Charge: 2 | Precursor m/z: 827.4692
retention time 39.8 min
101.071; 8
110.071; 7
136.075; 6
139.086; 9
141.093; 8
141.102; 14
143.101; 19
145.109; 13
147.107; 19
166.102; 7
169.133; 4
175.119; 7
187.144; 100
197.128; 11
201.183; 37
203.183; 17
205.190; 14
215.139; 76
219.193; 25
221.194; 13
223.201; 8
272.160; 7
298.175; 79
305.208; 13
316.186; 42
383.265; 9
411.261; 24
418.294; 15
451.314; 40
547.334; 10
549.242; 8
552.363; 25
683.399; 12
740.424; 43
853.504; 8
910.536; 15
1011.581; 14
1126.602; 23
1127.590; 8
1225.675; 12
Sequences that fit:
- TLTIVDTGIGMTK(itraq8): 0.50
- TLTLVDTGIGMTK(itraq8): 0.50
The I/L forms fit the peaks equally well.
Explained peaks under the best match:
101.071; 8 (?)
110.071; 7 (?)
136.075; 6 (?)
139.086; 9 (?)
141.093; 8 (?)
141.102; 14 (?)
143.101; 19 (?)
145.109; 13 (?)
147.107; 19 (?)
166.102; 7 (?)
169.133; 4 (?)
175.119; 7 (?)
187.144; 100 (a(2))
197.128; 11 (b(2)-H2O)
201.183; 37 (?)
203.183; 17 (?)
205.190; 14 (?)
215.139; 76 (b(2))
219.193; 25 (?)
221.194; 13 (?)
223.201; 8 (?)
272.160; 7 (internal-TGI)
298.175; 79 (b(3)-H2O)
305.208; 13 (?)
316.186; 42 (b(3))
383.265; 9 (?)
411.261; 24 (b(4)-H2O)
418.294; 15 (?)
451.314; 40 (y(1))
547.334; 10 (?)
549.242; 8 (?)
552.363; 25 (y(2))
683.399; 12 (y(3))
740.424; 43 (y(4))
853.504; 8 (y(5))
910.536; 15 (y(6))
1011.581; 14 (y(7))
1126.602; 23 (y(8))
1127.590; 8 (?)
1225.675; 12 (y(9))

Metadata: Proteolytic enzyme: trypsin. Acquired on Q Exactive.